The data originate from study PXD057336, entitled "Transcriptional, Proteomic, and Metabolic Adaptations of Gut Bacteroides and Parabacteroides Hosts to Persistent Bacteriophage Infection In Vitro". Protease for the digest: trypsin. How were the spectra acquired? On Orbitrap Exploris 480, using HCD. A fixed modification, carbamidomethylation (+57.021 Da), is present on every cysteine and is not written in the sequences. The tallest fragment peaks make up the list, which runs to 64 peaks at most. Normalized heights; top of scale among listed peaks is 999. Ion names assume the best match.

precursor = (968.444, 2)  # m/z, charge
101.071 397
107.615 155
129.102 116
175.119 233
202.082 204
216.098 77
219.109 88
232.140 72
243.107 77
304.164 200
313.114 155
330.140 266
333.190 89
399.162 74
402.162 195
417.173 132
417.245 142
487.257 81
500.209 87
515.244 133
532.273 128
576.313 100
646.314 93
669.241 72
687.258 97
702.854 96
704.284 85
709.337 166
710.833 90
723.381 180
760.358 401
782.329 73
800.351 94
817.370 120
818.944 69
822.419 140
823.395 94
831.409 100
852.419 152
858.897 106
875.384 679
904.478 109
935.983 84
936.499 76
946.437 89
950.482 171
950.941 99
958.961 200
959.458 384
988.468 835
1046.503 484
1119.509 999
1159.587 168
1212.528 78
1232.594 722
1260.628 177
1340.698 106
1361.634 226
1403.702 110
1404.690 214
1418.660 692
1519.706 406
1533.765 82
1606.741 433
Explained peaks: 175.119 [y1] | 304.164 [y2] | 417.245 [y3] | 532.273 [y4] | 646.314 [y5] | 760.358 [y6] | 875.384 [y7] | 988.468 [y8] | 1119.509 [y9] | 1232.594 [y10] | 1361.634 [y11] | 1418.660 [y12] | 1519.706 [y13] | 1606.741 [y14] | 202.082 [b2] | 330.140 [b3] | 417.173 [b4] | 704.284 [b7] | 817.370 [b8] | 515.244 [y4-NH3] | 858.897 [y15-H2O 2+] | 313.114 [b3-NH3] | 399.162 [b4-H2O] | 500.209 [b5-H2O] | 687.258 [b7-NH3] | 216.098 [internal QS] | 243.107 [internal NQ] | 487.257 [internal ELML] | 101.071 [imm(Q)]
Interpretation: SNQSTGELMLDNNDLER
Reliability: confident, 99%
Also possible: none
Chemical formula: C76H126N24O33S; Calculated mass: 1934.8640 Da; Share of listed intensity explained: 63%; Bonds covered: 15 of 16; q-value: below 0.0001; Order not shown by the fragments: S1-N2
Probably co-isolated: TGDQICTLGHEFGSVTGR, 2+, precursor 967.95. Ions: 232.140 [y2] | 333.190 [y3] | 402.162 [b4] | 576.313 [y6] | 723.381 [y7] | 852.419 [y8] | 1046.503 [y10] | 1159.587 [y11] | 1212.528 [b11] | 1260.628 [y12]